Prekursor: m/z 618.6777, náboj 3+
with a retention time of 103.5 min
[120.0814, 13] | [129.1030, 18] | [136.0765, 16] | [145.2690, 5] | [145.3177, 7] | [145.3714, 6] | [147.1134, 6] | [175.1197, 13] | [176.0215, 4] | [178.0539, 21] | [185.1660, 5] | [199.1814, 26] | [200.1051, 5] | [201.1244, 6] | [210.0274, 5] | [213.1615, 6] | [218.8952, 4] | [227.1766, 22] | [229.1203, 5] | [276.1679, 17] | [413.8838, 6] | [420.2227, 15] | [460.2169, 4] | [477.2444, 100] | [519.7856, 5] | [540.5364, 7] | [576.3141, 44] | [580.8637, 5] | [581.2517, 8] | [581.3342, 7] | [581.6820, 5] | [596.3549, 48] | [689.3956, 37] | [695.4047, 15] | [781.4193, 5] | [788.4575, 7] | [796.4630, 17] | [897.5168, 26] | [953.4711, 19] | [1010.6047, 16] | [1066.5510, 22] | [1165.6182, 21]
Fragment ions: {"y1": 175.1197, "y2": 276.1679, "y4": 420.2227, "y5": 477.2444, "y6": 576.3141, "y7": 689.3956, "y8": 788.4575, "b2": 229.1203, "b8": 953.4711, "b9": 1066.5510, "b10": 1165.6182, "y5-NH3": 460.2169, "b15-NH3^2+": 781.4193, "a2": 201.1244, "internal IV-CO": 185.1660, "internal IV": 213.1615}
Likeliest peptide: LDKSQIH(+15.99)DIVLVGGSTR - possible, 55%
Measured neutral mass: 1853.011 Da

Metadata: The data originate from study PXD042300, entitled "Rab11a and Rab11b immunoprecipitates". The sample derives from Homo sapiens. The sample: strain: HEK293T; material: cell lysate immunoprecipitate; genotype: transient overexpression of 3xFLAG-RAB11A; treatment: pull-down bait: FLAG-RAB11A; extract: anti-FLAG M2 immunoprecipitate, SDS-PAGE in-gel trypsin digest. Cleavage enzyme: trypsin. Instrument: Q Exactive HF; fragmentation: HCD.